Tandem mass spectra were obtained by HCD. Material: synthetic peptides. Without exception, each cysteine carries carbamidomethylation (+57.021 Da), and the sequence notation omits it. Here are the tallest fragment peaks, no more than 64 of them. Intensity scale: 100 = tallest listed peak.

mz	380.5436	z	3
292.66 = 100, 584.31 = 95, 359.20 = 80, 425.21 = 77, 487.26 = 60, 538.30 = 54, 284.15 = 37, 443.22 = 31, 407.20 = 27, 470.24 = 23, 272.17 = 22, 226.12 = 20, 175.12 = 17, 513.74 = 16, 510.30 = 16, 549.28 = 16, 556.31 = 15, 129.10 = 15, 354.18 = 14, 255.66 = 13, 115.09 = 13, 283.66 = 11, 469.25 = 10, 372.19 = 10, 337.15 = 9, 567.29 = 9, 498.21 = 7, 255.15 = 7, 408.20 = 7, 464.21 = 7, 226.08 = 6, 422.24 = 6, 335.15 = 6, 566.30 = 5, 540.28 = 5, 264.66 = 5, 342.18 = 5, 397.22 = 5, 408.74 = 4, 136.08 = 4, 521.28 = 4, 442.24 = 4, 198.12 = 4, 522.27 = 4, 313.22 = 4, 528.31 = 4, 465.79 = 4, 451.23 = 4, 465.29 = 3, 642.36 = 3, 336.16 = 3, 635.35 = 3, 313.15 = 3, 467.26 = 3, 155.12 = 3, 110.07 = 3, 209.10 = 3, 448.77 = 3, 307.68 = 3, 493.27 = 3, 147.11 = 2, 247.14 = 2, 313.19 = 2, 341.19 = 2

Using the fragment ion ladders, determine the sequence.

The precursor has m/z 380.5436 and charge 3+, which gives a neutral mass of 1138.609 Da.

Stepping through the y ions from the C-terminus, beginning from water plus a proton (19.018):
y1 175.12: +156.10 = R
y2 272.17: +97.05 = P
y3 359.20: +87.03 = S
y4 487.26: +128.06 = Q
y5 584.31: +97.05 = P
From the final y ion to the full peptide (MH+): 555.31 = residues not identified by this step

b ions: N-terminus first, starting mass one proton (1.007):
b ion 372.19: +371.18 = residues not identified by this step
b ion 443.22: +71.03 = A
b ion 556.31: +113.09 = L/I

Sequence with mass gaps: [371.18]ALPQSPR. Mass does not tell L from I, so L stands for either.

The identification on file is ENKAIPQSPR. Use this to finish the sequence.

371.18 = ENK (calculated 371.180)
Its calculated mass is 1138.609 Da, and the precursor gives 1138.609.

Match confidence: firm, 99%
Marked peaks:
mz,ion
175.12,y1 +R
272.17,y2 +P
359.20,y3 +S
487.26,y4 +Q
584.31,y5 +P
292.66,y5^2
448.77,y8^2 +KAI
372.19,b3 +ENK
443.22,b4 +A
556.31,b5 +I
255.15,y2-NH3
341.19,y3-H2O
342.18,y3-NH3
469.25,y4-H2O
470.24,y4-NH3
566.30,y5-H2O
567.29,y5-NH3
283.66,y5-H2O^2
284.15,y5-NH3^2
226.08,b2-H2O
354.18,b3-H2O
425.21,b4-H2O
538.30,b5-H2O
635.35,b6-H2O
528.31,a5
198.12,int(PQ-CO)
226.12,int(PQ)
313.15,int(PQS)
313.22,int(KAI)